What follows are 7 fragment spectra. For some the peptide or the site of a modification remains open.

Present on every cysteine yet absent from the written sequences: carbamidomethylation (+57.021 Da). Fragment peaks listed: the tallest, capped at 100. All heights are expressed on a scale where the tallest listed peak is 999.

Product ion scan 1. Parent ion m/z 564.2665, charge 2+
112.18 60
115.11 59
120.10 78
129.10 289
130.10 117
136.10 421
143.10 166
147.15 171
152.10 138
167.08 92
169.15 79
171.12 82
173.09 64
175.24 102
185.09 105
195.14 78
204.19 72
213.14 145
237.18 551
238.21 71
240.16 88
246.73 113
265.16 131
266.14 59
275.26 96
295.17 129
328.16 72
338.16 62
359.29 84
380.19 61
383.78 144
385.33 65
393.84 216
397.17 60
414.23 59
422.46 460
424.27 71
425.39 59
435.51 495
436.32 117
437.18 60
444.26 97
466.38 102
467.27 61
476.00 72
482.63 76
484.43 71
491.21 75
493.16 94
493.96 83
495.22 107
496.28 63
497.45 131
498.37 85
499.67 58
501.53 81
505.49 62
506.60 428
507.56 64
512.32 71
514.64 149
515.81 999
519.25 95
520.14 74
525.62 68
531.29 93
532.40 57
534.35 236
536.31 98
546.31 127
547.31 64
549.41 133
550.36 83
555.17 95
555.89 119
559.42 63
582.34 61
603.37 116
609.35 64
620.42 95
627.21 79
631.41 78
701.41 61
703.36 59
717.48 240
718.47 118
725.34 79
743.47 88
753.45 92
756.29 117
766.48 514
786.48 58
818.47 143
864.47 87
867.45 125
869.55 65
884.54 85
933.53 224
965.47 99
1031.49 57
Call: none found
Measured neutral mass: 1126.518 Da

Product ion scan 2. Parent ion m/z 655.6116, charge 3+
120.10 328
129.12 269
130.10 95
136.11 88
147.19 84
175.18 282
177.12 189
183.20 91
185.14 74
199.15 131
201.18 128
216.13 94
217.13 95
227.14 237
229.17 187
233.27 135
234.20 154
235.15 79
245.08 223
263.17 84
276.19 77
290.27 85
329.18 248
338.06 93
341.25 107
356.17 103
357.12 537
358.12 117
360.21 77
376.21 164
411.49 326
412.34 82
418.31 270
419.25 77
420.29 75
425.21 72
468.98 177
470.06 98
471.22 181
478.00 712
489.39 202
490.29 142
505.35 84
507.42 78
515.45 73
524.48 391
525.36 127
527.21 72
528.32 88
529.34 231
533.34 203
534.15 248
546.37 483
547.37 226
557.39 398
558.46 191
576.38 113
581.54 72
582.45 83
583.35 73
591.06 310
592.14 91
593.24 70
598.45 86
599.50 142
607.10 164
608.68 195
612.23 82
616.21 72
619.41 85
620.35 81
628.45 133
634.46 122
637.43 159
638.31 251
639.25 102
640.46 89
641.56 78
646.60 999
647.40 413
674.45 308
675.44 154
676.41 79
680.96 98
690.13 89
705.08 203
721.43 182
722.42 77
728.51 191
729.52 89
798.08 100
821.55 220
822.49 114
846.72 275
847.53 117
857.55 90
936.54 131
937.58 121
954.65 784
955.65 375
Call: LDFIESDS[+79.9663]PCSSEALSK
P(correct): 0.80
Could also be: LDFIES[+79.9663]DSPCSSEALSK [0.15]
Measured neutral mass: 1963.813 Da
Annotated peaks for the first candidate: 120.10 -> imm(F), 129.12 -> y1-H2O, 147.19 -> y1, 229.17 -> b2, 234.20 -> y2, 376.21 -> b3, 418.31 -> y4, 419.25 -> y4 isotope, 471.22 -> b4-H2O, 489.39 -> b4, 524.48 -> y10-H3PO4^2+, 529.34 -> y5-H2O, 616.21 -> y6-H2O, 634.46 -> y6, 674.45 -> y12^2+, 721.43 -> y7, 722.42 -> y7 isotope

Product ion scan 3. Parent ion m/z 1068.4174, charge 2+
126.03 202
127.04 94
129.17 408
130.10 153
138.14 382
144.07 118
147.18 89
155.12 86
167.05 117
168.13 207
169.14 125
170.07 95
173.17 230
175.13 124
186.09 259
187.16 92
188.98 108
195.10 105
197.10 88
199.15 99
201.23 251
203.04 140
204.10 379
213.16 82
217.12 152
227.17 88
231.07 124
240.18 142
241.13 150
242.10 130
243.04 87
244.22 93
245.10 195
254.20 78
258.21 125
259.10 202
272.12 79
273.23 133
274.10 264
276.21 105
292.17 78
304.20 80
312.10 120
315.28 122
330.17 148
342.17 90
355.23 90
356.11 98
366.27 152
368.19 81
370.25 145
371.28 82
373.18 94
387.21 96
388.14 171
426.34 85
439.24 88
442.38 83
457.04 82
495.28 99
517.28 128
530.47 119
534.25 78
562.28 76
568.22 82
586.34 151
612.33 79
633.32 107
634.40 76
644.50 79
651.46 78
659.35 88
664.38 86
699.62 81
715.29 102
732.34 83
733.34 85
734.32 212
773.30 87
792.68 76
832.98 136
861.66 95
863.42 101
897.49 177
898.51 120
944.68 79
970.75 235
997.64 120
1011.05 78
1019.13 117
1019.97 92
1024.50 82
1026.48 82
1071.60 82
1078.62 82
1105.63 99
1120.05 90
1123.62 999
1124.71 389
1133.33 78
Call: DSGQESES[+79.9663]IPEYTAEEER
P(correct): 0.85
Could also be: DSGQES[+79.9663]ESIPEYTAEEER [0.10]
Intensity explained: 25% | Cleavages seen: 12 of 17 | Measured neutral mass: 2134.820 Da
Annotated peaks for the first candidate: 175.13 -> y1 or a2, 203.04 -> b2, 304.20 -> y2, 370.25 -> b4-H2O, 388.14 -> b4, 517.28 -> b5, 562.28 -> y4, 586.34 -> b6-H2O, 633.32 -> y5, 715.29 -> b7-H2O, 733.34 -> b7, 734.32 -> y6, 897.49 -> y7, 898.51 -> y7 isotope, 1011.05 -> y17^2+, 1026.48 -> y8, 1123.62 -> y9, 1124.71 -> y9 isotope

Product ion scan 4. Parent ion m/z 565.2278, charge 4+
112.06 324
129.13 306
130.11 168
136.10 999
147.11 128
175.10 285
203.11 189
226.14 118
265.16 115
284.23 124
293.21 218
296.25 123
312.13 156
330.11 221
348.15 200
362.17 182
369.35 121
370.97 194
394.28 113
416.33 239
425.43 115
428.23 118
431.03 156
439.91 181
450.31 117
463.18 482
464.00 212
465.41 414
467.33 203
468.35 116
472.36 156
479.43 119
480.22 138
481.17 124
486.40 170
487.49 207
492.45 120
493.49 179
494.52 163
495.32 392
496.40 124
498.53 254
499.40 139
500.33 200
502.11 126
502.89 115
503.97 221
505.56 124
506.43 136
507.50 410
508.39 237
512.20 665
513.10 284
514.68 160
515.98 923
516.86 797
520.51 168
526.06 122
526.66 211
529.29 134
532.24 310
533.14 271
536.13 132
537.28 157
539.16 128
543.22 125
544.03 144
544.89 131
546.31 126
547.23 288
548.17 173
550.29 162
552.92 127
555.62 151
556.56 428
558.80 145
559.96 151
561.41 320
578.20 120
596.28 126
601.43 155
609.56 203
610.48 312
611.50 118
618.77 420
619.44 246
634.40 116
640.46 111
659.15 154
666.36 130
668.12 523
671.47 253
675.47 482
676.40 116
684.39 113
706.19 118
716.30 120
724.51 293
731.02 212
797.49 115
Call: DSYETSQLDDQS[+79.9663]AETHSHK
P(correct): 0.65
Could also be: DSYETSQLDDQSAET[+79.9663]HSHK [0.25]
Measured neutral mass: 2256.882 Da
Annotated peaks for the first candidate: 129.13 -> y1-H2O, 136.10 -> imm(Y), 147.11 -> y1, 175.10 -> a2, 203.11 -> b2, 284.23 -> y2, 495.32 -> b4, 496.40 -> b4 isotope, 552.92 -> y9^2+, 596.28 -> b5, 610.48 -> y10^2+, 618.77 -> y11-H3PO4^2+, 668.12 -> y11^2+, 675.47 -> y12-H3PO4^2+, 724.51 -> y12^2+

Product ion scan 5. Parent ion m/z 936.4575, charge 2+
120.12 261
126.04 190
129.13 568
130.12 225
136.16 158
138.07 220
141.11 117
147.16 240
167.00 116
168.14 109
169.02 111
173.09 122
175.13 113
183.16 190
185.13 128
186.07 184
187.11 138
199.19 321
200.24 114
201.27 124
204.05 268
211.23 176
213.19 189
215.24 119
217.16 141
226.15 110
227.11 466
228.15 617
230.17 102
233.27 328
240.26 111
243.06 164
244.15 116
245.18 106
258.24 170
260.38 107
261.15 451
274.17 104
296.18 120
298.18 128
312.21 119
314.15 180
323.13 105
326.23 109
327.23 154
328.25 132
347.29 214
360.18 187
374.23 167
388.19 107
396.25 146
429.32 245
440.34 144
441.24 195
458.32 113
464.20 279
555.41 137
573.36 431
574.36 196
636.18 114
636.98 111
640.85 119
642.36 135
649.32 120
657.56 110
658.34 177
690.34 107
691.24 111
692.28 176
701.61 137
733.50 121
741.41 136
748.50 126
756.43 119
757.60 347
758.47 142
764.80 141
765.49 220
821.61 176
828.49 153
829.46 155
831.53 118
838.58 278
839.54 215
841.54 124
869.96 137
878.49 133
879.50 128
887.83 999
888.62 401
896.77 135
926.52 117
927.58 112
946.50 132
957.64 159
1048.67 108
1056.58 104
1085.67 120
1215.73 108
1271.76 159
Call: LFLEGEKESVS[+79.9663]PESLK
P(correct): 0.95
Intensity explained: 29% | Cleavages seen: 7 of 15 | Measured neutral mass: 1870.900 Da
Annotated peaks: 120.12 -> imm(F), 129.13 -> y1-H2O, 147.16 -> y1, 233.27 -> a2, 260.38 -> y2, 261.15 -> b2, 347.29 -> y3, 374.23 -> b3, 458.32 -> y4-H2O, 573.36 -> y5, 574.36 -> y5 isotope, 642.36 -> y6-H3PO4, 741.41 -> y7-H3PO4, 757.60 -> y14-H3PO4^2+, 828.49 -> y8-H3PO4, 887.83 -> parent-H3PO4^2+, 926.52 -> y8, 946.50 -> b8, 1085.67 -> y10-H3PO4, 1271.76 -> y12-H3PO4

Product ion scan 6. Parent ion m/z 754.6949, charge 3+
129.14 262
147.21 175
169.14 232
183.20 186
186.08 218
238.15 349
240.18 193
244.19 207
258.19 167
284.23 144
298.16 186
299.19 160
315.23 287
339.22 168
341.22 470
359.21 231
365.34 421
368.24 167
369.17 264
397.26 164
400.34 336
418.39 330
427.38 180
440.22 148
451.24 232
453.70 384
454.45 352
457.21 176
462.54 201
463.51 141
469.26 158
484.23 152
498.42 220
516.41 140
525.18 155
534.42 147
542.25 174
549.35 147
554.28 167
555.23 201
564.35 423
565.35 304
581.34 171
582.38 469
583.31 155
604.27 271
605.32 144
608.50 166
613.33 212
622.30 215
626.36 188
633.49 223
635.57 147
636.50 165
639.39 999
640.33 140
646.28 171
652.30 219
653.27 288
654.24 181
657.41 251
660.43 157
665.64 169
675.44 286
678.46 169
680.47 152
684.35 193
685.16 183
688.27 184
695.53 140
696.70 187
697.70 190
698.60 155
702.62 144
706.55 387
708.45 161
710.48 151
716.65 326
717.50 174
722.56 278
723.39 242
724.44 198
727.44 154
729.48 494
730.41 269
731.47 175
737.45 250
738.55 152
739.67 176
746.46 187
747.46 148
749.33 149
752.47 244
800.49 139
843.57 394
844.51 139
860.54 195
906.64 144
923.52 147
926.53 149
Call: QADVPAAVTAAAATT[+79.9663]PAAEDAAAK
P(correct): 0.75
Could also be: QADVPAAVT[+79.9663]AAAATTPAAEDAAAK [0.15]; QADVPAAVTAAAAT[+79.9663]TPAAEDAAAK [0.10]
Measured neutral mass: 2261.063 Da
Annotated peaks for the first candidate: 129.14 -> y1-H2O, 147.21 -> y1, 183.20 -> b2-NH3, 238.15 -> y5^2+, 298.16 -> b3-NH3, 315.23 -> b3, 397.26 -> b4-NH3, 564.35 -> b6-H2O, 582.38 -> b6, 583.31 -> b6 isotope, 657.41 -> y7-H2O, 675.44 -> y7, 746.46 -> y8, 752.47 -> b8, 843.57 -> y9, 844.51 -> y9 isotope, 926.53 -> y10-H3PO4

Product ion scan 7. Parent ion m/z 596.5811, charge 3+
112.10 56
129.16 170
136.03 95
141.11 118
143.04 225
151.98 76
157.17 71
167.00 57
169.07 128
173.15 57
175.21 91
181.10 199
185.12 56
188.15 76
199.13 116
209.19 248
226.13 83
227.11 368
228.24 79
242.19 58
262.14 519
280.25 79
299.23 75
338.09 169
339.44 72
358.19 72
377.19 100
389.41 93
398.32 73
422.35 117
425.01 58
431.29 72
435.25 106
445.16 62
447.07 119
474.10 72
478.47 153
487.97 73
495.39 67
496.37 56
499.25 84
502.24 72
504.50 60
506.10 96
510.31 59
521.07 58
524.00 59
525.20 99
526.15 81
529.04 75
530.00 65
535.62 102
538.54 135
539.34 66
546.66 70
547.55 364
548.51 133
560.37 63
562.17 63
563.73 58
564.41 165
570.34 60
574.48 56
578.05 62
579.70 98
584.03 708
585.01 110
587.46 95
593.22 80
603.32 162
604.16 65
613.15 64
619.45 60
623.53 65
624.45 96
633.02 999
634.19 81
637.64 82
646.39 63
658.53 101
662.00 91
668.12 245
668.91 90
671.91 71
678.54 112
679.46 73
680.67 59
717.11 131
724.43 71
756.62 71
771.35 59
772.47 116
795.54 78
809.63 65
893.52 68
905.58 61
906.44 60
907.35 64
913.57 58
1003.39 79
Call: EPEPAPPYHS[+79.9663]PEDSR
P(correct): 0.85
Could also be: EPEPAPPY[+79.9663]HSPEDSR [0.15]
Intensity explained: 41% | Cleavages seen: 9 of 14 | Measured neutral mass: 1786.721 Da
Annotated peaks for the first candidate: 136.03 -> imm(Y), 175.21 -> y1, 199.13 -> a2, 209.19 -> b2-H2O, 227.11 -> b2, 262.14 -> y2, 338.09 -> b3-H2O, 377.19 -> y3, 422.35 -> y10^3+, 435.25 -> b4-H2O, 478.47 -> y12^3+, 506.10 -> y4, 535.62 -> y8^2+ or y9-H3PO4^2+, 584.03 -> y9^2+ or y10-H3PO4^2+, 603.32 -> y5, 604.16 -> y5 isotope, 619.45 -> y11-H3PO4^2+, 633.02 -> y10^2+, 668.12 -> y11^2+ or y12-H3PO4^2+, 717.11 -> y12^2+, 907.35 -> y7

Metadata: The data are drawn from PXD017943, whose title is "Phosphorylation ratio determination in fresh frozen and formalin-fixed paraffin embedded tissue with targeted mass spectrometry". The sample under study is from Homo sapiens. Acquisition was done on Orbitrap Fusion Lumos. Low-resolution MS/MS; allow 0.5 m/z on fragment masses.